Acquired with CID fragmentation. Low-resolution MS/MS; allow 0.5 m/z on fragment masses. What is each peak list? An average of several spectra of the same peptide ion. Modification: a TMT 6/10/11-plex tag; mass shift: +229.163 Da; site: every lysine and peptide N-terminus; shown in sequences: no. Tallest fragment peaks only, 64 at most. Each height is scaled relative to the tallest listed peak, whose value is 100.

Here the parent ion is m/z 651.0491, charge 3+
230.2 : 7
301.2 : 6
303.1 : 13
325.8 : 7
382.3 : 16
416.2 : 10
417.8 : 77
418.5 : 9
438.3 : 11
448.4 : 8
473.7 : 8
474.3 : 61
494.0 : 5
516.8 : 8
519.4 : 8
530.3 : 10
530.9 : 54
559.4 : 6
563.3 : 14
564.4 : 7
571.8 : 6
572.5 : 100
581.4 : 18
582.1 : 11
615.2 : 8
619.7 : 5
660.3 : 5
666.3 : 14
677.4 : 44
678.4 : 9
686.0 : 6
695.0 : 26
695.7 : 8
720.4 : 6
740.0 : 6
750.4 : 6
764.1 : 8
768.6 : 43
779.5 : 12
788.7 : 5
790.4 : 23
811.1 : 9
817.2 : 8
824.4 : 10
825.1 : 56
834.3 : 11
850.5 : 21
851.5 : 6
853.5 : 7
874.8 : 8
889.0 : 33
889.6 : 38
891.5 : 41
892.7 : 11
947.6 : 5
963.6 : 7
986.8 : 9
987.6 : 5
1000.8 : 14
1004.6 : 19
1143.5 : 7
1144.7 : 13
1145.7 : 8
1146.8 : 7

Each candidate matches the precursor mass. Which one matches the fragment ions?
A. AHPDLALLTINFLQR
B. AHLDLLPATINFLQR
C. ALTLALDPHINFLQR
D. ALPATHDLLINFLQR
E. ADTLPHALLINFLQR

Candidate A: AHPDLALLTINFLQR. Per candidate, the matched b and y ions number 22 for A, 18 for B, 11 for C, 12 for D and 11 for E.

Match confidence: confident
Ion assignments:
y2 +QR 303.1
y3 +L 416.2
y4 +F 563.3
y5 +N 677.4
y6 +I 790.4
y7 +T 891.5
y8 +L 1004.6
y9++ +L 559.4
b1 +A 301.2
b2 +H 438.3
b4++ +PD 325.8
b5++ +L 382.3
b6 +A 834.3
b6++ 417.8
b7 +L 947.6
b7++ 474.3
b8++ +L 530.9
b9++ +T 581.4
b11++ +IN 695.0
b12++ +F 768.6
b13++ +L 825.1
b14++ +Q 889.0
y5-NH3 660.3
b9-H2O++ 572.5
b11-H2O++ 686.0
y4 iso1 564.4
y5 iso1 678.4
y7 iso1 892.7